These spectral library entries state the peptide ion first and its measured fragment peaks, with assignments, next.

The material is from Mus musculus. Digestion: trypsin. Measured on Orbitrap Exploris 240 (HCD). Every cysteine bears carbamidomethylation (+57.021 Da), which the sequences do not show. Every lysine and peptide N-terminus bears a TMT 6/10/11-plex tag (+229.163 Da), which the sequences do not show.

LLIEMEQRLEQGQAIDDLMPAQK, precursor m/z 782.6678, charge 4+
* 122.954   0.02
* 136.074   0.03
* 141.100   0.10 [int(PA-CO)]
* 157.131   0.05 [int(AI-CO)]
* 159.089   0.03
* 169.095   0.10 [int(PA)]
* 175.116   0.04
* 185.089   0.03
* 185.126   0.03 [int(AI)]
* 186.084   0.03 [int(QG)]
* 230.166   0.17 [cleaved tag]
* 297.151   0.03 [int(PAQ)]
* 315.254   0.03 [a1+]
* 336.711   0.24 [y4++]
* 343.249   0.11 [b1+]
* 344.140   0.04 [int(IDD)]
* 376.270   0.19 [y1+]
* 402.230   0.02 [y5++]
* 456.331   0.12 [b2+]
* 487.300   0.06 [y2-NH3+]
* 504.326   0.27 [y2+]
* 544.276   0.03
* 569.414   0.09 [b3+]
* 575.362   0.30 [y3+]
* 621.848   0.06 [b8++]
* 623.665   0.03
* 654.590   0.04
* 654.840   0.03
* 665.363   0.02
* 671.411   0.03
* 672.413   1.00 [y4+]
* 678.389   0.04 [b9++]
* 698.453   0.13 [b4+]
* 707.333   0.04
* 728.912   0.03
* 742.908   0.17 [b10++]
* 792.941   0.02
* 803.451   0.09 [y5+]
* 806.936   0.13 [b11++]
* 829.490   0.04 [b5+]
* 835.446   0.10 [b12++]
* 843.959   0.04
* 885.477   0.12
* 890.965   0.02 [b13-NH3++]
* 899.475   0.37 [b13++]
* 905.114   0.02
* 920.995   0.05
* 926.483   0.04 [b14-NH3++]
* 934.993   0.31 [b14++]
* 938.799   0.04
* 958.532   0.06 [b6+]
* 991.534   0.05 [b15++]
* 1049.047   0.10 [b16++]
* 1071.067   0.02
* 1097.554   0.03 [b17-H2O++]
* 1098.049   0.06 [b17-NH3++]
* 1106.558   0.57 [b17++]
* 1139.569   0.02
* 1163.097   0.04 [b18++]
* 1254.586   0.03
* 1643.696   0.03
* 1756.789   0.02
* 1869.868   0.03
* 2054.989   0.02
ID confidence: 99%

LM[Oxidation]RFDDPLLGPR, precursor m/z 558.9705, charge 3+
* 110.070   0.06
* 112.085   0.05 [immonium R-NH3]
* 115.085   0.03
* 116.069   0.03
* 120.079   0.15 [immonium F]
* 140.080   0.03
* 155.079   0.02 [int(GP)]
* 158.090   0.03 [y1-NH3+]
* 175.116   0.07 [y1+]
* 183.146   0.05 [int(PL-CO)]
* 203.180   0.03
* 211.141   0.08 [int(PL)]
* 212.137   0.03
* 215.110   0.03
* 228.102   0.05
* 230.166   0.11 [cleaved tag]
* 255.141   0.08 [y2-NH3+]
* 263.098   0.03 [int(FD)]
* 291.695   0.03
* 310.193   0.03
* 312.162   0.13 [y3-NH3+]
* 315.254   0.08 [a1+]
* 324.223   0.03 [int(PLL)]
* 329.188   0.09 [y3+]
* 343.249   0.05 [b1+]
* 386.749   0.05
* 422.741   0.27
* 425.244   0.06 [y4-NH3+]
* 426.285   0.04 [b2-CH4SO+]
* 431.253   0.02
* 442.270   0.13 [y4+]
* 443.310   0.03
* 444.262   0.18
* 446.237   0.20
* 471.748   0.04
* 480.253   0.63
* 509.943   0.04
* 512.251   0.07 [b6++]
* 514.278   0.03
* 529.280   0.04
* 537.636   0.15 [precursor-CH4SO+++]
* 537.971   0.24 [precursor-CH4SO+++ isotope]
* 555.352   0.06 [y5+]
* 565.356   0.09
* 571.323   0.04
* 571.825   0.04
* 585.318   0.06
* 591.242   0.04
* 621.823   0.06
* 629.354   0.03 [b3-NH3+]
* 635.376   0.05 [y6-NH3+]
* 642.361   0.03
* 652.403   1.00 [y6+]
* 670.372   0.04
* 687.352   0.03
* 726.889   0.03
* 727.392   0.05
* 727.892   0.05
* 767.429   0.07 [y7+]
* 801.374   0.05
* 802.375   0.10
* 827.449   0.04
* 942.472   0.08
* 1029.522   0.04 [y9+]
ID confidence: 99%

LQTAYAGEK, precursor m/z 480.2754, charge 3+
* 110.070   0.05
* 119.047   0.05
* 120.079   0.10
* 136.074   1.00 [immonium Y]
* 141.064   0.02
* 142.084   0.05
* 159.074   0.03 [int(GE-CO)]
* 167.079   0.02
* 173.147   0.01
* 175.116   0.01
* 176.157   0.01
* 187.069   0.03 [int(GE)]
* 188.157   0.01
* 207.110   0.08 [int(AY-CO)]
* 222.160   0.03
* 230.166   0.23 [cleaved tag]
* 233.161   0.02
* 235.104   0.03 [int(AY)]
* 236.157   0.02
* 244.154   0.04 [y2-H2O++]
* 248.177   0.08
* 255.164   0.02
* 263.677   0.02
* 269.162   0.02
* 272.682   0.01
* 277.674   0.12
* 286.679   0.01
* 313.192   0.03
* 315.254   0.05 [a1+]
* 343.249   0.13 [b1+]
* 360.275   0.05
* 375.266   0.01
* 376.270   0.35 [y1+]
* 443.312   0.02 [a2+]
* 471.306   0.29 [b2+]
* 487.300   0.03 [y2-H2O+]
* 505.311   0.13 [y2+]
* 522.285   0.01
* 528.327   0.08
* 528.362   0.01
* 537.269   0.02
* 544.320   0.03 [y3-H2O+]
* 544.357   0.11 [a3+]
* 554.341   0.21 [b3-H2O+]
* 561.328   0.02
* 562.331   0.64 [y3+]
* 571.350   0.01
* 571.368   0.02
* 572.352   0.56 [b3+]
* 599.362   0.06
* 615.393   0.16 [a4+]
* 625.377   0.09 [b4-H2O+]
* 633.367   0.33 [y4+]
* 642.382   0.02
* 643.388   0.68 [b4+]
* 700.329   0.07
* 778.454   0.07 [a5+]
* 796.428   0.10 [y5+]
* 806.448   0.16 [b5+]
* 813.410   0.01
* 877.487   0.01 [b6+]
ID confidence: 99%

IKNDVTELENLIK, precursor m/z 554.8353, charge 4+
* 142.433   0.21
* 147.442   0.15
* 148.401   0.23
* 153.812   0.16
* 166.796   0.17
* 190.871   0.17
* 215.015   0.15
* 223.004   0.16
* 224.495   0.18
* 225.485   0.16
* 228.098   0.33
* 228.109   0.57
* 230.167   0.16 [cleaved tag]
* 262.617   0.17
* 324.317   0.18
* 376.270   0.98 [y1+]
* 381.953   0.18
* 465.288   0.49 [b4++]
* 489.352   0.55 [y2+]
* 565.344   0.31 [b6++]
* 592.841   0.19
* 621.463   0.18
* 629.864   1.00 [b7++]
* 676.378   0.20
* 686.406   0.22 [b8++]
* 747.438   0.20
* 750.922   0.28 [b9++]
* 799.726   0.18
* 934.095   0.16
* 1002.042   0.23
* 1024.561   0.20
* 1085.181   0.18
* 2051.687   0.19
ID confidence: 99%

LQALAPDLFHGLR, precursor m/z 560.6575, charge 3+
* 110.070   0.23 [immonium H]
* 120.079   0.29 [immonium F]
* 158.090   0.03 [y1-NH3+]
* 175.116   0.12 [y1+]
* 183.146   0.07
* 185.089   0.06 [int(PD-CO)]
* 195.084   0.06 [int(HG)]
* 211.141   0.03
* 213.083   0.24 [int(PD)]
* 222.159   0.04
* 226.659   0.03
* 230.166   0.14 [cleaved tag]
* 236.156   0.05
* 240.656   0.03
* 241.642   0.11 [y4++]
* 257.136   0.03 [int(FH-CO)]
* 284.120   0.03 [int(APD)]
* 285.130   0.06 [int(FH)]
* 308.167   0.03 [int(HGL)]
* 315.254   0.09 [a1+]
* 326.165   0.07 [int(PDL)]
* 342.151   0.03 [int(FHG)]
* 343.249   0.22 [b1+]
* 345.219   0.15 [y3+]
* 360.275   0.04
* 443.311   0.03 [a2+]
* 445.239   0.02
* 452.311   0.04
* 465.249   0.08 [y4-NH3+]
* 471.305   0.55 [b2+]
* 477.753   0.08 [y8++]
* 480.305   0.19
* 482.275   0.29 [y4+]
* 514.347   0.20 [a3+]
* 541.337   0.04
* 542.341   1.00 [b3+]
* 582.293   0.04
* 599.378   0.03
* 610.288   0.03 [int(PDLFH)]
* 612.315   0.03 [y5-NH3+]
* 615.331   0.02
* 627.371   0.07
* 627.429   0.13 [a4+]
* 629.341   0.30 [y5+]
* 655.423   0.54 [b4+]
* 665.353   0.03
* 665.856   0.05
* 667.308   0.03 [int(PDLFHG)]
* 698.463   0.03 [a5+]
* 700.872   0.05
* 701.372   0.09
* 726.458   0.26 [b5+]
* 742.422   0.32 [y6+]
* 757.914   0.05
* 806.439   0.03
* 840.420   0.04 [y7-NH3+]
* 857.447   0.26 [y7+]
* 937.470   0.03 [y8-NH3+]
* 938.536   0.10 [b7+]
* 954.498   0.40 [y8+]
* 994.557   0.03
* 1025.536   0.07 [y9+]
* 1243.611   0.03
* 1244.615   0.03
ID confidence: 99%